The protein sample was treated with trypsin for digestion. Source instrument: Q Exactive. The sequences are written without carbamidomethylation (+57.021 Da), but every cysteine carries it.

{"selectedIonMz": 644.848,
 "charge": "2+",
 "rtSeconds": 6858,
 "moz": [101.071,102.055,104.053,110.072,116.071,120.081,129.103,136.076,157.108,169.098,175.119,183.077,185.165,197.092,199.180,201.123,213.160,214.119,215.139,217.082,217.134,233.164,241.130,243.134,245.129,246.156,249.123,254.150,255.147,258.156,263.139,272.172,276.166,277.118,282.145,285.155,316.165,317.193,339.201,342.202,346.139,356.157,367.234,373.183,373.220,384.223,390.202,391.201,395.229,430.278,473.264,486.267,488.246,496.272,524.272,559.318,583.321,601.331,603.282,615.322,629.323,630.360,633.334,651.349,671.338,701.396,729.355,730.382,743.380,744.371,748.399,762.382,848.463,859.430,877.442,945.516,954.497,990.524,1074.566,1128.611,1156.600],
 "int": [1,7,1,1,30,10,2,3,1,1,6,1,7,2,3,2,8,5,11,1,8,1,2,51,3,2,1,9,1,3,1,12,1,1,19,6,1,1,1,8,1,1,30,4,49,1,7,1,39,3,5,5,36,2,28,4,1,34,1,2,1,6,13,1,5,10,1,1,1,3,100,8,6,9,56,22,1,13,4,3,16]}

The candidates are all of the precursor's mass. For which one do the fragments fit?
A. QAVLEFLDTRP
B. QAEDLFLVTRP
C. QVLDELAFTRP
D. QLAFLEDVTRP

Option A, QAVLEFLDTRP.

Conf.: 0.99
Annotated peaks: y6 (748.40) | y7 (877.44) | internal-LE (243.13) | y3 (373.22) | b4-NH3 (395.23) | y4 (488.25) | y5 (601.33) | y1 (116.07) | b5-NH3 (524.27) | b3-NH3 (282.15) | b10-NH3 (1156.60) | y8 (990.52) | y2 (272.17) | internal-LE-CO (215.14) | immonium F (120.08) | y7-H2O (859.43) | internal-VL (213.16) | internal-VLE (342.20) | internal-VL-CO (185.17) | immonium E (102.06) | internal-LEF (390.20) | internal-LDTR (486.27) | b6-NH3 (671.34) | internal-DTR (373.18) | internal-TR (258.16) | internal-EF (277.12) | internal-DT (217.08) | y2-NH3 (255.15) | a1 (101.07) | y6-H2O (730.38) | b2-NH3 (183.08) | internal-EF-CO (249.12) | y5-H2O (583.32)